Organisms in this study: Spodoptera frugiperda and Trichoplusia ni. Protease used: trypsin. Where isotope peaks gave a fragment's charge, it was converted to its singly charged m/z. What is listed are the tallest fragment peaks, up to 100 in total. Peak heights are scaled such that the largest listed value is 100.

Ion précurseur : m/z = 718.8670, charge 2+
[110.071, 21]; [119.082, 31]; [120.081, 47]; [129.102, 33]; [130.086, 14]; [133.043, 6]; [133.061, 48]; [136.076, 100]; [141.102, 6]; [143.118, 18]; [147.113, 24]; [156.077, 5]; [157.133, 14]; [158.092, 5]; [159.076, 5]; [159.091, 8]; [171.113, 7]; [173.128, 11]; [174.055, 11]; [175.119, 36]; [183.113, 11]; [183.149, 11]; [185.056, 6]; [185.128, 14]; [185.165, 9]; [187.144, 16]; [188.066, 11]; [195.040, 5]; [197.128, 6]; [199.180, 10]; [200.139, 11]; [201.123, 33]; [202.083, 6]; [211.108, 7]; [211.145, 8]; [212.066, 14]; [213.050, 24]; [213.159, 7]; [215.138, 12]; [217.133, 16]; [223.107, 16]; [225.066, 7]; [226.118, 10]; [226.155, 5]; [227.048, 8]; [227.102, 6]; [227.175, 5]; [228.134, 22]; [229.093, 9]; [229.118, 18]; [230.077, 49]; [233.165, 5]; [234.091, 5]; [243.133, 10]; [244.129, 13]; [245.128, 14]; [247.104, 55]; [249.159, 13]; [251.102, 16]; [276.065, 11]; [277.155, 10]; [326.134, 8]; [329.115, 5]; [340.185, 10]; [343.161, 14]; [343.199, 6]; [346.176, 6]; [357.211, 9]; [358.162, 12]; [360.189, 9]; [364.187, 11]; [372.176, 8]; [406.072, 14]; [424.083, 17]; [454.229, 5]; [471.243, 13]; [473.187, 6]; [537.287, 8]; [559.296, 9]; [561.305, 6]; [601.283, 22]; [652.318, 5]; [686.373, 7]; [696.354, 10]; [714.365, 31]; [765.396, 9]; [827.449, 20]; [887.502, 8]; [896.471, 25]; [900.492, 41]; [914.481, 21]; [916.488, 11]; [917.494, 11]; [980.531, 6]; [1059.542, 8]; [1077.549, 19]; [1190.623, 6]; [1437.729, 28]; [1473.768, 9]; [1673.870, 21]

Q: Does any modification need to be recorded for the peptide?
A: No, none.

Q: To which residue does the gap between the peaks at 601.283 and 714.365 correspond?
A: Gap: 113.082 | Match: leucine or isoleucine (L/I) | Residue mass: 113.084

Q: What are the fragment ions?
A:
y1 +N: 133.061
y2 +N: 247.104
y3 +L: 360.189
b2 +KD: 244.129
b3 +V: 343.199
b5 +EE: 601.283
b6 +L: 714.365
b7 +L: 827.449
b8 +S: 914.481
b9 +Y: 1077.549
b10 +L: 1190.623
y2-H2O: 229.093
y2-NH3: 230.077
y3-NH3: 343.161
b2-H2O: 226.118
b2-NH3: 227.102
b4-H2O: 454.229
b6-H2O: 696.354
b8-H2O: 896.471
b9-H2O: 1059.542
a6: 686.373
LSY-H2O internal: 346.176
VEE internal: 358.162
LSY internal: 364.187
EEL internal: 372.176
VEEL internal: 471.243
DVEE internal: 473.187
Y immonium: 136.076

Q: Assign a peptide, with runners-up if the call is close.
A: KDVEELLSYLNN - 99%